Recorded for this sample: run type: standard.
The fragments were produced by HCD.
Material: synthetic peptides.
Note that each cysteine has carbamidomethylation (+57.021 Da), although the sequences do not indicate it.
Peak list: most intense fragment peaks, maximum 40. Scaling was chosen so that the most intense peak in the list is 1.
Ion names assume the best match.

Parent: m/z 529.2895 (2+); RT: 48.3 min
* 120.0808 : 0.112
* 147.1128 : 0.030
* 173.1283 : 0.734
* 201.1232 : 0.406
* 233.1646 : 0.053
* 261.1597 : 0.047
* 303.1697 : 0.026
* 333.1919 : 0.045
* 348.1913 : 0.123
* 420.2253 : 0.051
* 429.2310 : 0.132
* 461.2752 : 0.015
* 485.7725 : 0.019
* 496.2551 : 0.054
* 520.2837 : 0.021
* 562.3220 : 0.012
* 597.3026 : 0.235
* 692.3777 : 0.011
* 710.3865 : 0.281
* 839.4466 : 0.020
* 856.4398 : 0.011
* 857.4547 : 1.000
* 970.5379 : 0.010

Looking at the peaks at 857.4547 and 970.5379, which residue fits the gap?
Peak-to-peak difference 113.0832; matches leucine or isoleucine (L/I), residue mass 113.0841.

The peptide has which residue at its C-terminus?
K, lysine.

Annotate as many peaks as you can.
{"y1+": 147.1128, "y2+": 333.1919, "y3+": 496.2551, "y4+": 597.3026, "y5+": 710.3865, "y6+": 857.4547, "y6++": 429.2310, "y7+": 970.5379, "y7++": 485.7725, "b2+": 201.1232, "b3+": 348.1913, "b4+": 461.2752, "b5+": 562.3220, "y5-H2O+": 692.3777, "y6-H2O+": 839.4466, "y6-H2O++": 420.2253, "a2+": 173.1283, "parent-H2O++": 520.2837, "internal LF-CO": 233.1646, "internal LF": 261.1597, "imm(F)": 120.0808}

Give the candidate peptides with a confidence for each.
SLFLTYWK [99%]

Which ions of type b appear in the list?
b2, b3, b4 and b5.

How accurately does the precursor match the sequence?
The computed m/z is 529.2895; the error is therefore 0.0 ppm.

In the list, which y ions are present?
y1, y2, y3, y4, y5, y6 and y7.